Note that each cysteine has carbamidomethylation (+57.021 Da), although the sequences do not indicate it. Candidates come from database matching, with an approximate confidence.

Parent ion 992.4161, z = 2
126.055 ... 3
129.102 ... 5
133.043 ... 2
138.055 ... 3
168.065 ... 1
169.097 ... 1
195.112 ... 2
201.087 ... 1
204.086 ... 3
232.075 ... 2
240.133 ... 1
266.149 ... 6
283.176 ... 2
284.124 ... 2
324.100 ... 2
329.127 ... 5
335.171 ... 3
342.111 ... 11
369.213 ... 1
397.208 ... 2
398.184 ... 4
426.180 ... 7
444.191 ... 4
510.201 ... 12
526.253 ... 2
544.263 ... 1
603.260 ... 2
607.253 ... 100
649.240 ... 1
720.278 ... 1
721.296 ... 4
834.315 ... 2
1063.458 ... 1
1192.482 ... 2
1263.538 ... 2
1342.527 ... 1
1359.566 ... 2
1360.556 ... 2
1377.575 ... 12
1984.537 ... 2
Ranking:
1. EATLEKCCAEANPPACY (0.99)
Molecular formula: C81H126N22O30S3; Theoretical neutral mass: 1982.8172 Da; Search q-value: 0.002; Source protein: Albumin (Alb, P07724); Location: 378-394; Species: Mus musculus
Annotation:
133.043,immonium C(cam)
169.097,internal PA
195.112,internal PP
201.087,b2
232.075,internal CA
266.149,internal PPA
284.124,b3-H2O
324.100,y2-H2O
329.127,internal PAC
342.111,y2
397.208,b4-H2O
426.180,internal PPAC
510.201,y4
526.253,b5-H2O
544.263,b5
607.253,y5
721.296,y6
1063.458,b9
1263.538,b11
1359.566,b12-H2O
1360.556,b12-NH3
1377.575,b12

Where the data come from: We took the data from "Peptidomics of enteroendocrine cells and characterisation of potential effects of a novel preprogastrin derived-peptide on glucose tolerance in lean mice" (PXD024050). The material is from Mus musculus. The peptides were measured without protease digestion. Instrument used: Q Exactive.